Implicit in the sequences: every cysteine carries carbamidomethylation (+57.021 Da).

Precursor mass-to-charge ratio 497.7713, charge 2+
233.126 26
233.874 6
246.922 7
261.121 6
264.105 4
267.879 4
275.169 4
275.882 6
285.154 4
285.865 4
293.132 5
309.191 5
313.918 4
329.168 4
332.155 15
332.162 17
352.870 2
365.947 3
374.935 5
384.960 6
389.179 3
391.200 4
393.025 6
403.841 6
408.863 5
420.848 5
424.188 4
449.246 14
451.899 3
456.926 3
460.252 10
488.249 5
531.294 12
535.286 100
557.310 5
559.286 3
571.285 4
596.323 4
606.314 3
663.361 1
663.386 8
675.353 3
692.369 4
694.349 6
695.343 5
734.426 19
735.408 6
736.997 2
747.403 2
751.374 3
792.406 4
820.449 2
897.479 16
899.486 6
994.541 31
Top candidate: PYAKPYAGK 99%
Mods: none
Share of listed intensity explained: 57%
From protein: DEAD-box RNA helicase-like protein (CCNA_01546, A0A0H3C896)
Location: 696-704
Measured neutral mass: 993.528 Da
Identified fragments: 275.17 (y3 +AGK) | 535.29 (y5 +PY) | 663.39 (y6 +K) | 734.43 (y7 +A) | 897.48 (y8 +Y) | 449.25 (y8++) | 261.12 (b2 +PY) | 332.16 (b3 +A) | 460.25 (b4 +K) | 557.31 (b5 +P) | 233.13 (a2) | 994.54 (p) | 389.18 (internal-PYAG)

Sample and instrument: Source species: Caulobacter vibrioides NA1000. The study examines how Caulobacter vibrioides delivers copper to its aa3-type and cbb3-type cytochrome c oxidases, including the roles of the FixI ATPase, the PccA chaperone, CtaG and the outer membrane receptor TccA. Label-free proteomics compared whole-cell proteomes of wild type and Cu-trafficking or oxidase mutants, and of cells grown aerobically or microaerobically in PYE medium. Sample conditions: strain: NA1000; material: whole cells. The peptides come from proteins digested with trypsin. Which instrument? timsTOF Pro.